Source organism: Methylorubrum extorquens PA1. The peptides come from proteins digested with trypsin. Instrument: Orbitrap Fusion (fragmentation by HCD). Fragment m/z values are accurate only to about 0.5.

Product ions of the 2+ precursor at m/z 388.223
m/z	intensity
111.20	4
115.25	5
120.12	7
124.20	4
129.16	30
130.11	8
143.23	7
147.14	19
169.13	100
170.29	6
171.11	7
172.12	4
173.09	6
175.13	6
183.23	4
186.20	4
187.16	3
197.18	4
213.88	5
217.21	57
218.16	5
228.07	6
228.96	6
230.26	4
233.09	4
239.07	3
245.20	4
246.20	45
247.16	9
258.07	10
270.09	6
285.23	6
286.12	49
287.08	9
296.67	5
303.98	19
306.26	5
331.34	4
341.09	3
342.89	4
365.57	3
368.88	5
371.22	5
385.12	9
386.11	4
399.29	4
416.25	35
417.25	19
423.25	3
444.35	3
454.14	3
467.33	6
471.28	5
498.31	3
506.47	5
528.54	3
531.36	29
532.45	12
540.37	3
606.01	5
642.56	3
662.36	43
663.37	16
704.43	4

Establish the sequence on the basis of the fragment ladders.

The precursor sits at m/z 388.223 with charge 2+, so the neutral mass is 774.431 Da.

y series, C-terminal end first, starting from the mass of water plus a proton (19.018):
y1 147.14: +128.12 = K/Q
y2 246.20: +99.06 = V
y4 416.25: +170.05 = a gap (could be A + V, or G + L/I, in either order)
y5 531.36: +115.11 = D
y6 662.36: +131.00 = M
From the last y ion to the intact peptide (MH+): 113.08 = L/I

Result: LMD<170.05>V(K/Q), incomplete where a mass is shown. Each L may be isoleucine.

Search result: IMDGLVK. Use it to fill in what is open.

GL weighs 170.106, for the gap of 170.05.
Its calculated mass is 774.431 Da, and the precursor gives 774.431.

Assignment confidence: 99%
Explained peaks: 147.14 y(1) | 246.20 y(2) | 416.25 y(4) | 531.36 y(5) | 662.36 y(6) | 245.20 b(2) | 129.16 y(1)-H2O | 217.21 a(2) | 532.45 y(5)+i | 663.37 y(6)+i